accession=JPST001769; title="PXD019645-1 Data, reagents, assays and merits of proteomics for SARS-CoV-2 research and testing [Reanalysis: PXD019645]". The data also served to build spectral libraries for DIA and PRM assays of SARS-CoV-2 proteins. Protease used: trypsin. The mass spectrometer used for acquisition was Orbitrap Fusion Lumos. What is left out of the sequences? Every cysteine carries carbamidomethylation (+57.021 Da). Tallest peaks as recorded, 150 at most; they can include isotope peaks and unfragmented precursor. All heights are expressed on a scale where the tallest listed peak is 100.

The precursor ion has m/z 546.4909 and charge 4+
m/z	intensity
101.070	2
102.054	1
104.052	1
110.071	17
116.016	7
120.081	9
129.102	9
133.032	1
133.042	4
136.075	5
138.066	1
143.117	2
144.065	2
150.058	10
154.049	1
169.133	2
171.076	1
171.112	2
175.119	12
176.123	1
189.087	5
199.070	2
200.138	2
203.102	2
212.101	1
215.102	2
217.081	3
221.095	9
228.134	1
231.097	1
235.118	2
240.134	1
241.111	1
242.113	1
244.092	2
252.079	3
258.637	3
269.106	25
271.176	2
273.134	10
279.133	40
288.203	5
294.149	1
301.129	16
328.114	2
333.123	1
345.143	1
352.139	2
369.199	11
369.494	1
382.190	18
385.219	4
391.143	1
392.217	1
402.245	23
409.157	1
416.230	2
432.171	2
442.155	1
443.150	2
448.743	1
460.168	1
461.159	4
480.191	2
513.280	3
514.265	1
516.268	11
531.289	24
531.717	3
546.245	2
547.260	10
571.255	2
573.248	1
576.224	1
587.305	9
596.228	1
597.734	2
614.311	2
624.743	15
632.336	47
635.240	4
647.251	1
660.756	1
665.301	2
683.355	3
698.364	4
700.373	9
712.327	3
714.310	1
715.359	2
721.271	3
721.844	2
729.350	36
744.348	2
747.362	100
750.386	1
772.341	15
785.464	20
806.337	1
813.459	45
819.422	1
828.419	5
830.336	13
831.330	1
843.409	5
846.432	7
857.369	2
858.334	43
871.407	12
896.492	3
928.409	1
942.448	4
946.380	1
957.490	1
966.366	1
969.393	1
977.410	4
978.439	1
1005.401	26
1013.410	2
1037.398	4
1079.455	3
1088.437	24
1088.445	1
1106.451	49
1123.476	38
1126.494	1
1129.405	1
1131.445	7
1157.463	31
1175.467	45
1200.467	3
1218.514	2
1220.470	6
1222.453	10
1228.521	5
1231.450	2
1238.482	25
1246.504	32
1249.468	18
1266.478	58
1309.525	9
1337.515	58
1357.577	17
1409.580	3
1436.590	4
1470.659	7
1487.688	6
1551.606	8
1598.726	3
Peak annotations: 175.12 [y1 +R] | 288.20 [y2 +I] | 402.25 [y3 +N] | 531.29 [y4 +E] | 632.34 [y5 +T] | 747.36 [y6 +D] | 846.43 [y7 +V] | 301.13 [b2 +HY] | 461.16 [b3 +C] | 721.27 [b5 +YP] | 858.33 [b6 +H] | 1005.40 [b7 +F] | 1106.45 [b8 +T] | 1266.48 [b9 +C] | 1337.52 [b10 +A] | 1436.59 [b11 +V] | 1551.61 [b12 +D] | 271.18 [y2-NH3] | 385.22 [y3-NH3] | 513.28 [y4-H2O] | 514.27 [y4-NH3] | 729.35 [y6-H2O] | 828.42 [y7-H2O] | 443.15 [b3-H2O] | 352.14 [b5-H2O^2+] | 1088.44 [b8-H2O] | 624.74 [b9-H2O^2+] | 273.13 [a2] | 830.34 [a6] | 977.41 [a7] | 1238.48 [a9] | 1309.53 [a10] | 143.12 [int. AV-CO] | 171.11 [int. AV] | 189.09 [int. DT-CO] | 199.07 [int. DT-H2O] | 200.14 [int. NI-CO] | 203.10 [int. TE-CO] | 215.10 [int. VD] | 217.08 [int. DT] | 228.13 [int. NI] | 231.10 [int. TE] | 235.12 [int. PH] | 244.09 [int. EN] | 333.12 [int. TCA] | 382.19 [int. PHF] | 391.14 [int. FTC-H2O] | 409.16 [int. FTC] | 460.17 [int. DTEN] | 480.19 [int. FTCA] | 102.05 [imm E] | 110.07 [imm H] | 120.08 [imm F] | 133.04 [imm C(cam)] | 136.08 [imm Y] | 176.12 [y1 13C]
What it could be: {"HYCYPHFTCAVDTENIR": 0.99}
Modifications: only the fixed ones
Error: -0.7 ppm
Explained intensity: 55%
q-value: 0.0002
Precursor neutral mass: 2181.934 Da
Stretches of unproven order: H1-Y2, Y4-P5